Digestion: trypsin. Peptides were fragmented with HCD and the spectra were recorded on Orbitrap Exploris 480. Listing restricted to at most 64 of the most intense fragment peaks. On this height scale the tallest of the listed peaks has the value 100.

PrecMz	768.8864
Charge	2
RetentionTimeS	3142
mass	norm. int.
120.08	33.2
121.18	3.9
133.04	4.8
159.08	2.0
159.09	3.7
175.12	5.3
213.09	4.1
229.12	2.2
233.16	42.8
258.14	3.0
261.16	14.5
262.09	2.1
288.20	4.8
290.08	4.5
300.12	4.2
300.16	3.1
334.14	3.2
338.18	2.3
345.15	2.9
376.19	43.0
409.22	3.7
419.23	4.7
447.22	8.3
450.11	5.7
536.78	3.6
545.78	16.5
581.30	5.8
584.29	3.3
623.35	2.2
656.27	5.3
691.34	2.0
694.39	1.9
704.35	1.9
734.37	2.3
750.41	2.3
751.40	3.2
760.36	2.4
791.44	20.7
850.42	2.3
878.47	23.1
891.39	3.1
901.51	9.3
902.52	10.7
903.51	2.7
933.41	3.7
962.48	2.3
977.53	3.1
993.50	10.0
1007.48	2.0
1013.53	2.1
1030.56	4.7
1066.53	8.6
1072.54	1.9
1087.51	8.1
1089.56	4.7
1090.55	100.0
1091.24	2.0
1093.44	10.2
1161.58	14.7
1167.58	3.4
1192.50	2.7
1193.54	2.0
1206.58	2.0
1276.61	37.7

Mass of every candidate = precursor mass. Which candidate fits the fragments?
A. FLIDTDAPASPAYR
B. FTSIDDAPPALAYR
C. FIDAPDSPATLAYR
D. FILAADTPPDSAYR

Answer: C
b and y ions with a match: 5 for A, 3 for B, 16 for C and 5 for D.

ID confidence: 99%
Assigned peaks: 120.08: Imm-F; 175.12: y1; 213.09: int. PD; 229.12: int. ID; 233.16: a2; 261.16: b2; 300.12: int. PDS; 300.16: int. IDA; 338.18: y2; 376.19: b3; 409.22: y3; 419.23: a4; 447.22: b4; 536.78: y10-H2O++; 545.78: y10++; 581.30: y11++; 623.35: y5; 694.39: y6; 791.44: y7; 878.47: y8; 993.50: y9; 1072.54: y10-H2O; 1090.55: y10; 1161.58: y11; 1276.61: y12